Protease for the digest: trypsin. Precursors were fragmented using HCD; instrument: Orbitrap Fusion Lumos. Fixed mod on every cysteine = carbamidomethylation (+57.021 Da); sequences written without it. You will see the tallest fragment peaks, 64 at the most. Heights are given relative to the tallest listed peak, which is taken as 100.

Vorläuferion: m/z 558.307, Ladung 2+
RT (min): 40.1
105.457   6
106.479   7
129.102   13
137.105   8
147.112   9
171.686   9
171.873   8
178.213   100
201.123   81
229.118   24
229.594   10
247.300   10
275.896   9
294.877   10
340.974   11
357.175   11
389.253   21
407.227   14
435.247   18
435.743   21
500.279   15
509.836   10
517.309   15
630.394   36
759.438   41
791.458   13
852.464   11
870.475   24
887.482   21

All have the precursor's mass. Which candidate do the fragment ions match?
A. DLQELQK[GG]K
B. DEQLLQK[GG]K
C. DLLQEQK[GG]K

Answer: A, DLQELQK[GG]K. Per candidate, the matched b and y ions number 8 for A, 4 for B and 5 for C.

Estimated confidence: 99%
Ions assigned: 201.123 a2; 759.438 y5; 630.394 y4; 870.475 y6-NH3; 229.118 b2; 887.482 y6; 435.743 y6-NH3^2; 389.253 y2; 435.247 y6-H2O^2; 500.279 y3-NH3; 517.309 y3; 129.102 y1-H2O; 357.175 b3; 147.112 y1